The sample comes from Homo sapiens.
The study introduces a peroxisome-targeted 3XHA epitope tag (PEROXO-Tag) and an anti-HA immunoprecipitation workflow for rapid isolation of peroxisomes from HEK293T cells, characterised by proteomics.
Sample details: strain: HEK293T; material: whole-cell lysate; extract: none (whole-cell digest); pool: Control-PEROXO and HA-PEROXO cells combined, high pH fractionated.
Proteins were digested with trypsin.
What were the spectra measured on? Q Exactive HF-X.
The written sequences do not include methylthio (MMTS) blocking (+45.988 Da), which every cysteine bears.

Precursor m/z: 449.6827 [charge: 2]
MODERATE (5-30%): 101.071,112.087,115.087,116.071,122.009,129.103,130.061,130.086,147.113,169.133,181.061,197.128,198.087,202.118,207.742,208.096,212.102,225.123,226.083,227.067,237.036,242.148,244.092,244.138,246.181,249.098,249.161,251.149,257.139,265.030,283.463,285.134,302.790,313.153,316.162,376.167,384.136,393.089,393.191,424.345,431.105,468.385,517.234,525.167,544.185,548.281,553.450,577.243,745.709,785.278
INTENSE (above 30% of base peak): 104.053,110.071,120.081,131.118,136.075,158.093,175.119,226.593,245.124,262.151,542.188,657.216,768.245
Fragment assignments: 542.19 [y4+] | 175.12 [y1+] | 657.22 [y5+] | 245.12 [y2-NH3+] | 104.05 [imm. M] | 158.09 [y1-NH3+] | 262.15 [y2+] | 768.25 [y6-NH3+] | 265.03 [int. DC] | 393.19 [y3+] | 785.28 [y6+] | 225.12 [b2-NH3+] | 112.09 [imm. R-NH3] | 384.14 [y6-H2O++] | 237.04 [int. DC-CO] | 376.17 [y3-NH3+] | 242.15 [b2+] | 244.14 [y2-H2O+] | 244.09 [int. QD] | 393.09 [int. QDC] | 525.17 [y4-NH3+] | 101.07 [imm. Q]
Sequences that fit:
1) LQDCMSR (very high)
Formula: C33H59N11O12S3
Precursor error: +0.2 ppm
Share of listed intensity explained: 47%
Backbone bonds with an ion: 6 of 6
Protein's organism: Homo sapiens
Measured neutral mass: 897.351 Da